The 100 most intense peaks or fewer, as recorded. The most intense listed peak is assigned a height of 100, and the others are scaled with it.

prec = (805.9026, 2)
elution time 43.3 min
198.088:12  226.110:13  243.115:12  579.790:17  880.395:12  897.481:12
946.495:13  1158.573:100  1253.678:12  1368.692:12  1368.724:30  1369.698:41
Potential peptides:
- NQPLPDSIQDIENK (60%)
Fragment ions: {"579.790": "y10^2", "946.495": "y8", "1158.573": "y10", "1368.692": "y12"}

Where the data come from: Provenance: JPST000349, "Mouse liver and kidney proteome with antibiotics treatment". Sample from Mus musculus. The sample: material: kidney. Digestion protease: trypsin. The spectra were recorded on TripleTOF 5600.